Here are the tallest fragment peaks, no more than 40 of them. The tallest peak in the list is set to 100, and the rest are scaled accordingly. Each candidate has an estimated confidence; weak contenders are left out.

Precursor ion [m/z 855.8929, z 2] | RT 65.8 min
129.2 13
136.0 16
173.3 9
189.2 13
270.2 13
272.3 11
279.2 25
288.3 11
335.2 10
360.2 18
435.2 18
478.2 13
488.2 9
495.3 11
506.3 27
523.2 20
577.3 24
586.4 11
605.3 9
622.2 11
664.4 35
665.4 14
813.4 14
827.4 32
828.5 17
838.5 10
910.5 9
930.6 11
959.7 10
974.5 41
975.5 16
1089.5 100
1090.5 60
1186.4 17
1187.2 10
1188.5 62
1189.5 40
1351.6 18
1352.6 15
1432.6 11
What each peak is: 136.0 [imm. Y], 189.2 [b2], 279.2 [y2], 360.2 [b4], 435.2 [y3], 488.2 [y4-H2O], 495.3 [a5], 506.3 [y4], 523.2 [b5], 577.3 [y5], 605.3 [b6-NH3], 622.2 [b6], 664.4 [y6], 665.4 [y6 isotope], 827.4 [y7], 828.5 [y7 isotope], 974.5 [y8], 975.5 [y8 isotope], 1089.5 [y9], 1090.5 [y9 isotope], 1188.5 [y10], 1189.5 [y10 isotope], 1351.6 [y11], 1352.6 [y11 isotope], 1432.6 [b13]
Top hit: STGNYVDFYSAARPY (99%)
Modified residues: none
Calculated mass: 1709.7686 Da
Precursor mass error: +1.6 ppm
Backbone bonds with an ion: 11 of 14
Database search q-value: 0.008
Protein's organism: Mus musculus
Precursor neutral mass: 1709.771 Da
Residues whose order the peaks leave open: S1-T2, G3-N4, P14-Y15

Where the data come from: Material from Mus musculus was analysed. Experimental condition: strain: Swiss; material: brain synaptic membrane fraction; time: postnatal day 15. Digested with trypsin. Precursors were fragmented using HCD; instrument: Orbitrap Fusion. MS2 resolution: low (0.5 m/z tolerance).